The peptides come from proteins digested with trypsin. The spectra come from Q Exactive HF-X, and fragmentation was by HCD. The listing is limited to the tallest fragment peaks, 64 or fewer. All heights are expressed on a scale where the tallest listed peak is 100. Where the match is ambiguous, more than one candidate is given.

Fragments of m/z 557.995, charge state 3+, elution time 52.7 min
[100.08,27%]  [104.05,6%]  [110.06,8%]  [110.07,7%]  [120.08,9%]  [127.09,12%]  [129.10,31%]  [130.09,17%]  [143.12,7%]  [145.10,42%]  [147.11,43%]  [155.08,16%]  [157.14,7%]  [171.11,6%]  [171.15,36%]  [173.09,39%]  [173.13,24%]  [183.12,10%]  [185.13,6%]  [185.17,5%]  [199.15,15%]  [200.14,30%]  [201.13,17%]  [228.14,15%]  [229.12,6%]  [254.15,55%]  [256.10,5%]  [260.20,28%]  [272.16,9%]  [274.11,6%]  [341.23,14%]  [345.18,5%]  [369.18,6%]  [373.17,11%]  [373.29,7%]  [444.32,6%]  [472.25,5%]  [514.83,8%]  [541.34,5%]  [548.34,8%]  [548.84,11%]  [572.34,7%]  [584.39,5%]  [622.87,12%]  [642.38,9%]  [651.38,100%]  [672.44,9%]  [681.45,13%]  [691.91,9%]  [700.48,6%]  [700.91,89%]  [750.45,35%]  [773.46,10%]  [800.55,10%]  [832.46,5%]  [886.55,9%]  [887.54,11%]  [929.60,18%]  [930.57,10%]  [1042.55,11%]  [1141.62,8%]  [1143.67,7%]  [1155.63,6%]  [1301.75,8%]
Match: ATVVGTDVEKDIALIK
ID confidence: 0.75
Runners-up: ATVVGTDVEKDLALIK (0.20)
The sequence fits with Ile and with Leu.
Observed mass: 1670.963 Da
Matched peaks, assuming the first:
- 129.10: y1-18
- 130.09: y1-17
- 145.10: a2
- 147.11: y1
- 155.08: b2-18
- 157.14: int(IA-28)
- 171.15: int(VV-28)
- 173.09: b2
- 173.13: int(TV-28)
- 183.12: int(TV-18)
- 185.13: int(IA)
- 199.15: int(VV)
- 201.13: int(TV)
- 229.12: int(VE)
- 254.15: b3-18
- 256.10: int(GTD-18)
- 260.20: y2
- 272.16: b3
- 274.11: int(GTD)
- 373.17: int(EKD)
- 373.29: y3
- 444.32: y4
- 472.25: int(DVEK)
- 514.83: y9^2+
- 572.34: y10^2+
- 622.87: y11^2+
- 642.38: y12-18^2+
- 651.38: y12^2+
- 672.44: y6
- 691.91: y13-18^2+
- 700.91: y13^2+
- 750.45: y14^2+
- 1143.67: y10
- 1301.75: y12